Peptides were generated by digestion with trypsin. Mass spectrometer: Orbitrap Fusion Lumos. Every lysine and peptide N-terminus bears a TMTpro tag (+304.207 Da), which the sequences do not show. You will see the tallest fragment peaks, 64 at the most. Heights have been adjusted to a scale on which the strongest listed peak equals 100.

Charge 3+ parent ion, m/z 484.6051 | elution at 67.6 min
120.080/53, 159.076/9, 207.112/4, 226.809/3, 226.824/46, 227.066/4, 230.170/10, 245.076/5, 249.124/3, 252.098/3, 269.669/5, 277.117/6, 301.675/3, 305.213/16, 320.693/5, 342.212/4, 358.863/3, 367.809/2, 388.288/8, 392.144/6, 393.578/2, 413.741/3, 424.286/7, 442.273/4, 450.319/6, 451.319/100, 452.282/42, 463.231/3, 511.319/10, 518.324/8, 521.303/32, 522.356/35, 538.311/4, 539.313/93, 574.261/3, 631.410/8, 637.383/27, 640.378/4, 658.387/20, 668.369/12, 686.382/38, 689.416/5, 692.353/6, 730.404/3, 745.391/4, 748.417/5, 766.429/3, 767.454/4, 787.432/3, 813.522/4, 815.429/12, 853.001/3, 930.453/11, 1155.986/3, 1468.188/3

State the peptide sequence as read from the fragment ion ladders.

The precursor ion at m/z 484.6051 carries charge 3+, so its neutral mass is 1450.793 Da.

y ions: C-terminus first, starting mass water plus a proton (19.018):
y1 451.319: +432.301 = K(+304.21)
y2 522.356: +71.037 = A
y3 637.383: +115.027 = D
y4 766.429: +129.046 = E
What is left from the last y ion to MH+: 685.37 = a gap (residues unknown)

b-ion ladder, read starting at the N-terminus, from a single proton (1.007):
b1 452.282: +451.275 = F with the terminal +304.21
b2 539.313: +87.031 = S
b3 686.382: +147.069 = F
b4 815.429: +129.047 = E
b5 930.453: +115.024 = D
Taking water and the last b ion from MH+ leaves 503.34 = possibly A + K(+304.21) (order not shown)

The peptide comes out as FSFEDAK, calculated mass 1450.795 Da.

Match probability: 0.99
Marked peaks:
451.319: y1
522.356: y2
637.383: y3
766.429: y4
452.282: b1
539.313: b2
686.382: b3
815.429: b4
930.453: b5
748.417: y4-H2O
521.303: b2-H2O
668.369: b3-H2O
424.286: a1
511.319: a2
658.387: a3
787.432: a4
227.066: internal-ED-H2O
245.076: internal-ED
249.124: internal-FE-CO
277.117: internal-FE
392.144: internal-FED
120.080: immonium F
305.213: cleaved tag